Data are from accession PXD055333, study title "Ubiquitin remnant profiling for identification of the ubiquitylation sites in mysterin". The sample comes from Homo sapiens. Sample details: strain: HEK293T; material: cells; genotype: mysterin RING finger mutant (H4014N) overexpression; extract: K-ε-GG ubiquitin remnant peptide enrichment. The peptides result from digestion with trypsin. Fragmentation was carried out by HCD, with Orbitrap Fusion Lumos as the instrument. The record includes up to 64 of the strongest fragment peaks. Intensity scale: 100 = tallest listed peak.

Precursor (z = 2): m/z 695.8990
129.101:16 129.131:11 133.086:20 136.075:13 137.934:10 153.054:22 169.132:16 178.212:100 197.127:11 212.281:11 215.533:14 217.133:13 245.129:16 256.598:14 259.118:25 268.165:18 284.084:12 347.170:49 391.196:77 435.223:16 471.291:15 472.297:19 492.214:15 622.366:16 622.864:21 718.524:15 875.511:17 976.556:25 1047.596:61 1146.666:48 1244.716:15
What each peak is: 875.511 is y6 | 976.556 is y7 | 1047.596 is y8 | 1146.666 is y9 | 622.366 is y10++ | 245.129 is b2 | 217.133 is a2 | 268.165 is internal PVA | 622.864 is y10++ 13C
Plausible peptides:
1) FPVATMK[+114.0429]TLLR (99%)
Mods: a diglycine remnant of ubiquitin on K7
Error: +2.3 ppm
Share of listed intensity explained: 31%
Cleavages seen: 5 of 10
From protein: Telomere-associated protein RIF1 (RIF1, Q5UIP0)